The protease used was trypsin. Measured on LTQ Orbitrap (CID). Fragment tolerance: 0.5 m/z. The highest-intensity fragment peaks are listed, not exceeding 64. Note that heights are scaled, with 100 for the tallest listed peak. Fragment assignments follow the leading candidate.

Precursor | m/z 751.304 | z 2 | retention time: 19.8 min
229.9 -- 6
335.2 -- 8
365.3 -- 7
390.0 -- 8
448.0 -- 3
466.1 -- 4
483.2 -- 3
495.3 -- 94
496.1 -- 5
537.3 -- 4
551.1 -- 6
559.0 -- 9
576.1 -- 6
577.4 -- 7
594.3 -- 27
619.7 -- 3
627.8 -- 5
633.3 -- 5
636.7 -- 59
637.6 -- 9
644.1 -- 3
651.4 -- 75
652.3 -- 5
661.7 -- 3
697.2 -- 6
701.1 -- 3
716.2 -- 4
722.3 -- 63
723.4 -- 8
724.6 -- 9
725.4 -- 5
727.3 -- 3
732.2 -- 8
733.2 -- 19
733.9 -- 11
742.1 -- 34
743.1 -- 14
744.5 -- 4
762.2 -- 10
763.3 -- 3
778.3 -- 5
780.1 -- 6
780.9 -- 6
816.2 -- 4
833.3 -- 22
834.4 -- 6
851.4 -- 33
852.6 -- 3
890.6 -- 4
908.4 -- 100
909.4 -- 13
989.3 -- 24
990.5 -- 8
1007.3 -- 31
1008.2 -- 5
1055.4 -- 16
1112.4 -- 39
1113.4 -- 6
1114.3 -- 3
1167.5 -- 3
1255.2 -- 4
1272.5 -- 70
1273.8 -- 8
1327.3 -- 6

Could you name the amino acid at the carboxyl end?
R = arginine.

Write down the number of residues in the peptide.
It contains 13 residues.

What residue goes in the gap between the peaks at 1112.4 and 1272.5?
The gap equals 160.1 and corresponds to cysteine (C) with carbamidomethylation, which has a residue mass of 160.0.

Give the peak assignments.
908.4 [y8] | 495.3 [y3] | 651.4 [y5 or b6] | 1272.5 [y11] | 722.3 [y6] | 636.7 [y11++] | 1112.4 [y10] | 742.1 [parent-H2O++] | 851.4 [y7] | 594.3 [y4 or b5] | 989.3 [b10-H2O] | 833.3 [b8-H2O or y7-H2O] | 1055.4 [y9] | 909.4 [y8 isotope] | 335.2 [y2] | 723.4 [y6 isotope] | 390.0 [b3] | 1113.4 [y10 isotope] | 496.1 [y3 isotope] | 1167.5 [b11]

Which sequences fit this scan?
TQC(+57.02)GFGEAGVC(+57.02)C(+57.02)R
P(correct): 99%

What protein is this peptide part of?
Carbon monoxide dehydrogenase (cooS, A0ABY6HEK5, Acetobacterium wieringae), residues 36 to 48 (other genes whose proteins hold it: 1).

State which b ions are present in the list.
b3 and b11.

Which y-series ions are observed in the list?
y2, y3, y6, y7, y8, y9, y10 and y11.

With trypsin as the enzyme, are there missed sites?
Missed sites: 0.